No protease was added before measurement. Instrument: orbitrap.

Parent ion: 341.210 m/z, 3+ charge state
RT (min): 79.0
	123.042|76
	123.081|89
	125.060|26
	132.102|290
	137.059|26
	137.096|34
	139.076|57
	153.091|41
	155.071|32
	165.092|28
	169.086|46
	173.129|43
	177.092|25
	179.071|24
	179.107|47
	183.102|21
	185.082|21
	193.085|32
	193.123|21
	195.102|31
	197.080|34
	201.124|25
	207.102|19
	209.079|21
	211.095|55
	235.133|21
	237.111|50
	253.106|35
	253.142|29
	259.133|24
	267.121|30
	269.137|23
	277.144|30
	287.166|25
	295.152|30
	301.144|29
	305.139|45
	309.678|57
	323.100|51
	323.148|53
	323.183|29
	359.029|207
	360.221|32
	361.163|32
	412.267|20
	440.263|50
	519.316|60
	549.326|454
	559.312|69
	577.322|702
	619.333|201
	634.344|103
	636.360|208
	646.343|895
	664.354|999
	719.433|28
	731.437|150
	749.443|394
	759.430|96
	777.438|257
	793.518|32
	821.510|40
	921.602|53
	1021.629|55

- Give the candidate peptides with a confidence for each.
  SPRVHSLIL - 0.99

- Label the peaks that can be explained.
  132.10: y1 | 173.13: int SL-CO | 201.12: int SL | 323.18: b3-H2O | 412.27: a4 | 440.26: b4 | 549.33: a5 | 559.31: b5-H2O | 577.32: b5 | 636.36: a6 | 646.34: b6-H2O | 664.35: b6 | 749.44: a7 | 759.43: b7-H2O | 777.44: b7

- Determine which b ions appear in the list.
  b4, b5, b6 and b7.